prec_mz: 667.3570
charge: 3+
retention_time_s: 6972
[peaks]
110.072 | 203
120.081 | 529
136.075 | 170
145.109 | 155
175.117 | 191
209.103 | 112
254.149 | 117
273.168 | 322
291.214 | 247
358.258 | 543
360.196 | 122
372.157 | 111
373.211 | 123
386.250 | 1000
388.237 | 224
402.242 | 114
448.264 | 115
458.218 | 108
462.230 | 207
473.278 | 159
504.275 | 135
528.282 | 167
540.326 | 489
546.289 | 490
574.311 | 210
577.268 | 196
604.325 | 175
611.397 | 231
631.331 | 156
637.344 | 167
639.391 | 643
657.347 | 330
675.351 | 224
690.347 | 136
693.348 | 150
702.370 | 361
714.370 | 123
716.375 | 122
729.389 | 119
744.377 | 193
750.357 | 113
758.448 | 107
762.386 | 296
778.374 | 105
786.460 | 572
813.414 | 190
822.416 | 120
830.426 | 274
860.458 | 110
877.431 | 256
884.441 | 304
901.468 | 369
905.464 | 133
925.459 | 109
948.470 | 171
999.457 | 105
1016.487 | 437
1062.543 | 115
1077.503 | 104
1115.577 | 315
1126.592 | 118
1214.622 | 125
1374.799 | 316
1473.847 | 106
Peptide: [iTRAQ4plex]-AGIPGVFVVDAQGVAHYR - confident
Error: -13.5 ppm
Explained intensity: 57%
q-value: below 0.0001
Taxon: Acidithiobacillus ferrooxidans
Peak identities:
m/z 110.072: imm(H)
m/z 120.081: imm(F)
m/z 136.075: imm(Y)
m/z 145.109: cleaved tag
m/z 175.117: y1+
m/z 209.103: internal-AH
m/z 254.149: internal-PGV
m/z 273.168: b2+
m/z 358.258: a3+
m/z 386.250: b3+
m/z 458.218: y3-NH3+
m/z 540.326: b5+
m/z 546.289: y4+
m/z 611.397: a6+
m/z 639.391: b6+
m/z 702.370: y6+
m/z 786.460: b7+
m/z 813.414: y7-NH3+
m/z 830.426: y7+
m/z 884.441: y8-NH3+
m/z 901.468: y8+
m/z 999.457: y9-NH3+
m/z 1016.487: y9+
m/z 1115.577: y10+
m/z 1214.622: y11+

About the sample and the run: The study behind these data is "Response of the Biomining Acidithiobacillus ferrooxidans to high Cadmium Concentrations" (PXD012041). Derived from Acidithiobacillus ferrooxidans ATCC 53993. The sample: strain: ATCC 53993; material: cells; itraq mix: control (114), adapted to 100 mM CdSO4 (115), 60 min shock in 75 mM CdSO4 (116). The digesting enzyme was trypsin. Measurements were performed with TripleTOF 5600 as the instrument.